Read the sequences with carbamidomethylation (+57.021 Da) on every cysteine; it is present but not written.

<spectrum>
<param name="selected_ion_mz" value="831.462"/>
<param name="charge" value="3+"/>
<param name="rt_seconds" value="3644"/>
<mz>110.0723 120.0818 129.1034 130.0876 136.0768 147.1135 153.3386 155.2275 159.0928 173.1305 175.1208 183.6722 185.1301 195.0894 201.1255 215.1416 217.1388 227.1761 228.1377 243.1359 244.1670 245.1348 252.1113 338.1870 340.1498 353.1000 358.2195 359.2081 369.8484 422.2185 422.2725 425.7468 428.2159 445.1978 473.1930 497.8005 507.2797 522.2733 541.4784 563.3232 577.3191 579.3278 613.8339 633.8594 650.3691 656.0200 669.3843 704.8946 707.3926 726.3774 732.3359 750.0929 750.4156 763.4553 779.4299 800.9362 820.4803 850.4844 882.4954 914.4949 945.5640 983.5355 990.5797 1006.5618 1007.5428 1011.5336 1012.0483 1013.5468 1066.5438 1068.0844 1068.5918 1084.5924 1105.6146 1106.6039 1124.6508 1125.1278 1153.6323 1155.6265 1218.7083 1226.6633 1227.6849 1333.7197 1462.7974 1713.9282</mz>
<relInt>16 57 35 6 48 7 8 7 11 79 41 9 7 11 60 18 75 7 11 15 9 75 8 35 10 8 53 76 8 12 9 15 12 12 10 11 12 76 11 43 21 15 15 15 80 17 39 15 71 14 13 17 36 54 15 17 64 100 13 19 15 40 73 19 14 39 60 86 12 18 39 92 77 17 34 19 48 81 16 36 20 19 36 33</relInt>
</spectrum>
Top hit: MILLGHNLGGFLAAAYSLKYPSR
Reliability: confident, 99%
Matched intensity: 62%
Source protein: 1-acylglycerol-3-phosphate O-acyltransferase ABHD5 (ABHD5, Q8WTS1)
Location: 147-169
Order not shown by the fragments: M1-I2, G5-H6, P21-S22
Peak labels:
- imm(H), 110.0723
- imm(F), 120.0818
- imm(Y), 136.0768
- int. SL-CO, 173.1305
- y1, 175.1208
- int. LA, 185.1301
- int. GH, 195.0894
- int. SL, 201.1255
- a2, 217.1388
- int. IL, 227.1761
- int. NL, 228.1377
- b2, 245.1348
- int. HN, 252.1113
- b3, 358.2195
- y3, 359.2081
- int. LGHN, 422.2185
- y7++, 425.7468
- y8++, 507.2797
- y4, 522.2733
- b11++, 577.3191
- y11++, 613.8339
- b12++, 633.8594
- y5, 650.3691
- b13++, 669.3843
- b14++, 704.8946
- y6, 763.4553
- b7, 779.4299
- y15++, 800.9362
- y7, 850.4844
- y17++, 914.4949
- b10, 1006.5618
- y19++, 1011.5336
- y8, 1013.5468
- y20++, 1068.0844
- y20++ isotope, 1068.5918
- y9, 1084.5924
- b11, 1153.6323
- y10, 1155.6265
- y11, 1226.6633
- b15-NH3, 1462.7974

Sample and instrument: Species: Homo sapiens. For digestion, trypsin was used. The fragmentation method was HCD.